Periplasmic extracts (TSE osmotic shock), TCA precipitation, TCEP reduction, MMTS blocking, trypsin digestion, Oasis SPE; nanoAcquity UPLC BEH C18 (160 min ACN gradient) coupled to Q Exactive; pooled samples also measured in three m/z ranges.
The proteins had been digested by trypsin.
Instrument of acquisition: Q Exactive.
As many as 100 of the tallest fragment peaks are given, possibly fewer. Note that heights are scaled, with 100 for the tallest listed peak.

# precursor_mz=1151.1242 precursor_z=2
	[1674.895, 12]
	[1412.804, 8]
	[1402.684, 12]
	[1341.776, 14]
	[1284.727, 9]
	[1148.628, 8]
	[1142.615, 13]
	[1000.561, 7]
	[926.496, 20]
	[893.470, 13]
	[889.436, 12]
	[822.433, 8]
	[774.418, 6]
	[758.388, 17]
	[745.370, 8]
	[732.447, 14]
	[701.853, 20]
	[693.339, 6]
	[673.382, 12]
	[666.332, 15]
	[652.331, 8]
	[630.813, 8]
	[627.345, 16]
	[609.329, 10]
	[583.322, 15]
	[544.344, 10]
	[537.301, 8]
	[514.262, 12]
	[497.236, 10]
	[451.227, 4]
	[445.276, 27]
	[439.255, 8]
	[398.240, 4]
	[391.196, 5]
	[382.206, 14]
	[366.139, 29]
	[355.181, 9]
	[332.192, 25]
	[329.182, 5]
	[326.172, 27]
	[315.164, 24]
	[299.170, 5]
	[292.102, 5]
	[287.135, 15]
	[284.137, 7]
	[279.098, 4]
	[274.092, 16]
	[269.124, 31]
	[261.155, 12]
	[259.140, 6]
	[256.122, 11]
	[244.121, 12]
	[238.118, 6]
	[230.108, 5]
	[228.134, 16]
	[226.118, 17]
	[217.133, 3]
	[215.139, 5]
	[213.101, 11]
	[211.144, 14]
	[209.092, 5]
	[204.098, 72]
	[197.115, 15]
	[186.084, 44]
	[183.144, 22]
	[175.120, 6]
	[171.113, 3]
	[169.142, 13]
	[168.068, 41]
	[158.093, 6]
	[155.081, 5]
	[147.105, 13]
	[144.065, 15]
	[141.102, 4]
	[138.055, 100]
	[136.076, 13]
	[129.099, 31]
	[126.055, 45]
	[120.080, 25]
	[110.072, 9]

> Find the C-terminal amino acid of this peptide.
Residue: lysine (K).

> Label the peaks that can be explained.
332.192 -> y3+ +QGK | 445.276 -> y4+ +I | 544.344 -> y5+ +V | 673.382 -> y6+ +E | 1284.727 -> y12+ | 1412.804 -> y13+ +K | 1674.895 -> y15+ +FD | 186.084 -> b2+ +NA | 287.135 -> b3+ +T | 514.262 -> b5+ +IN | 627.345 -> b6+ +L | 774.418 -> b7+ +F | 889.436 -> b8+ +D | 630.813 -> b11++ +KEN | 666.332 -> b12++ +A | 1402.684 -> b13+ +A | 701.853 -> b13++ | 758.388 -> b14++ +I | 315.164 -> y3-NH3+ | 269.124 -> b3-H2O+ | 382.206 -> b4-H2O+ | 497.236 -> b5-NH3+ | 609.329 -> b6-H2O+ | 693.339 -> b13-NH3++ | 158.093 -> a2+ | 259.140 -> a3+ | 1142.615 -> precursor-NH3++ | 299.170 -> int. IQG | 329.182 -> int. TIN | 391.196 -> int. FDK | 398.240 -> int. VIQG | 120.080 -> imm F

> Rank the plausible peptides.
NATINLFDKENAAILEVIQGK
Certainty: 0.99

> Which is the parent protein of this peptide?
Transporter substrate-binding domain-containing protein (CHQ01_00230, A0A5Y9J8H3), residues 148 to 168 (other genes whose proteins hold it: 23).